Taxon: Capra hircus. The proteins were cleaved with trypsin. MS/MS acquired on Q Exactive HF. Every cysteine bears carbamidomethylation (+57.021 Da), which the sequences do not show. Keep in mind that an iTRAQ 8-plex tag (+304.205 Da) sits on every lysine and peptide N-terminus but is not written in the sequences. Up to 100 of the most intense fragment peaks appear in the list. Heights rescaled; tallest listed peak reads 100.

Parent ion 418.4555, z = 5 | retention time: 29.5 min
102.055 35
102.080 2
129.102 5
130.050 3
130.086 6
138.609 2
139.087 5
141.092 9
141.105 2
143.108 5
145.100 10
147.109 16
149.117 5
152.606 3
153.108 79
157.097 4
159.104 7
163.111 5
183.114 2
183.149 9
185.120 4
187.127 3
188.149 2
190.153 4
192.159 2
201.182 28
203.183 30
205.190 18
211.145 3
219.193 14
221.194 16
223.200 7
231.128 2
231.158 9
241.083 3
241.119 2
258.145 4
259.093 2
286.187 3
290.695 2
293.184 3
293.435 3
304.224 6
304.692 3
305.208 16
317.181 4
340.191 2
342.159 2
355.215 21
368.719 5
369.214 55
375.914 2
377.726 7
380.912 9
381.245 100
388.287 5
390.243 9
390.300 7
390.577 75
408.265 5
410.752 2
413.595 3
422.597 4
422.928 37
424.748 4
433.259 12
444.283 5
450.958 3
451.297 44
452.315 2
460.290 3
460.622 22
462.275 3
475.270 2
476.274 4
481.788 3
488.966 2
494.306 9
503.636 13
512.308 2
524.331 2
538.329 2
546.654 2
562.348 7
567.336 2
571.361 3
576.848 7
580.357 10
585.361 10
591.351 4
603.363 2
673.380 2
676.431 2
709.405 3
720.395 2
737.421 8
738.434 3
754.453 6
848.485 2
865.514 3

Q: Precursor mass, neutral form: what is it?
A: 2087.241 Da, obtained as 5 × (m/z − 1.00728).

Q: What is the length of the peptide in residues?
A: It contains 9 residues.

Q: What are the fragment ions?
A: 580.36 [y(2)+], 709.41 [y(3)+], 231.16 [b(1)++], 304.69 [b(2)++], 737.42 [b(3)+], 369.21 [b(3)++], 585.36 [b(4)++], 390.58 [b(4)+++], 422.93 [b(5)+++], 460.62 [b(6)+++], 503.64 [b(7)+++], 546.65 [b(8)+++], 562.35 [y(2)-H2O+], 591.35 [b(2)-NH3+], 720.40 [b(3)-NH3+], 576.85 [b(4)-NH3++], 102.06 [immonium E], 305.21 [tag ion]

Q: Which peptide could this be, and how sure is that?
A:
#1 RFEKPLEEK, 99%

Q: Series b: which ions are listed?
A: b1, b2, b3, b4, b5, b6, b7 and b8.

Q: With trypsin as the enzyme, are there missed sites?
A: Total missed: 1 (after R1).

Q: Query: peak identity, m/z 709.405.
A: The ion y(3)+ gives the peak at m/z 709.405; it corresponds to the last 3 residues (EEK), charge 1+.

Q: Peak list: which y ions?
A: y2 and y3.